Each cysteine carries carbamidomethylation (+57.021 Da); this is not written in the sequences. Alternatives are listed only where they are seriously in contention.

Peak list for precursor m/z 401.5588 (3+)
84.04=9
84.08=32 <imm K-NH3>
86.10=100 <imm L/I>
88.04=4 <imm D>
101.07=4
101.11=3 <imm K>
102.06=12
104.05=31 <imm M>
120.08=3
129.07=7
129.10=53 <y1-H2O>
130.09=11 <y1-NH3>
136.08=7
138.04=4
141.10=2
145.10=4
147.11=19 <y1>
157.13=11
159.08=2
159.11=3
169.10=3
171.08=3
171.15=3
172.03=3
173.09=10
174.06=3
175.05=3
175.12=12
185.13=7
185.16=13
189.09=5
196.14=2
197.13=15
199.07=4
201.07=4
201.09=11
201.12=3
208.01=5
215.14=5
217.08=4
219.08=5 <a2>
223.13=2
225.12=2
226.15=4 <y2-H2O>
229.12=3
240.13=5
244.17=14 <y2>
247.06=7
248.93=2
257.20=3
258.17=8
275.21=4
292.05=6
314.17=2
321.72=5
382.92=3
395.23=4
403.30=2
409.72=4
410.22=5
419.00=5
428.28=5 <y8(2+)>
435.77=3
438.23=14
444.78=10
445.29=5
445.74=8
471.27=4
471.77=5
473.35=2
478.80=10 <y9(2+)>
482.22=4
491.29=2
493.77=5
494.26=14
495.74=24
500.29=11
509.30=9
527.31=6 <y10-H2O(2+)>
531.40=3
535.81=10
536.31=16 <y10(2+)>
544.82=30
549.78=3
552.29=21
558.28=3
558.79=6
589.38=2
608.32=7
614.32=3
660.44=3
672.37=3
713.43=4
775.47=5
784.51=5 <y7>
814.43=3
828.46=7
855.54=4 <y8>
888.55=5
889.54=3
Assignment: MDTAGIRLTPK (firm, 99%)
Mods: none
Elemental formula: C51H91N15O16S
Theoretical neutral mass: 1201.6489 Da
Bond coverage: 6 of 10
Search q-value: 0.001
Observed mass: 1201.655 Da
Order taken from the database: G5-T9

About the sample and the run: The biological source of the sample is Staphylococcus aureus. Experimental condition: material: cytoplasmic proteins; method: label-free nanoLC-MS/MS. For digestion, trypsin was used.